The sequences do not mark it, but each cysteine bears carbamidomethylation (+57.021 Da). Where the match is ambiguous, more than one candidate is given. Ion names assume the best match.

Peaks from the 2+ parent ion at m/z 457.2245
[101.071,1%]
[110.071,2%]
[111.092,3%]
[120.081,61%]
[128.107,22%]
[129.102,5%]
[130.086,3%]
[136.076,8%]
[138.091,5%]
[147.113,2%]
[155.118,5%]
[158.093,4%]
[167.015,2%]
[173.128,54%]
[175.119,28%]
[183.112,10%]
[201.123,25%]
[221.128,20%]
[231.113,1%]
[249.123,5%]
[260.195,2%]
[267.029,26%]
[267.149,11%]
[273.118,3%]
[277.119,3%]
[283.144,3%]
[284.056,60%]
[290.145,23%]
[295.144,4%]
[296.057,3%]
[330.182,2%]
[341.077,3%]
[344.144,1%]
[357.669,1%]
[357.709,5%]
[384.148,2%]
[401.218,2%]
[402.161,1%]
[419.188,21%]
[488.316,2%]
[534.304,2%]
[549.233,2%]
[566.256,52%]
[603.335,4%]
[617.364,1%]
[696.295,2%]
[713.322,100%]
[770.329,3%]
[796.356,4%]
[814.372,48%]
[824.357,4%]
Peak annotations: y5 at 713.32 | imm(F) at 120.08 | a2 at 173.13 | y4 at 566.26 | y6 at 814.37 | y1 at 175.12 | b2 at 201.12 | y2 at 290.15 | y3 at 419.19 | int. TF-CO at 221.13 | int. FF-CO at 267.15 | b2-H2O at 183.11 | int. TF at 249.12 | y1-NH3 at 158.09 | y6-H2O at 796.36 | int. FF at 295.14 | int. FE at 277.12 | y2-NH3 at 273.12 | y5-NH3 at 696.30 | y4-NH3 at 549.23 | b3-H2O at 330.18 | int. TF-H2O at 231.11 | y3-NH3 at 402.16
Peptide call: VTFFEDR (99%)
Calculated mass: 912.4341 Da
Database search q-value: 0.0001
Residues the ladder does not order: none

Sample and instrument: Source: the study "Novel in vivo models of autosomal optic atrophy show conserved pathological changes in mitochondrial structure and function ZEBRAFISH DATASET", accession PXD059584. Sample: Danio rerio. Sample details: material: larval heads. Proteolysis: trypsin. The peptides were measured on Q Exactive. Where isotope peaks gave a fragment's charge, it was converted to its singly charged m/z.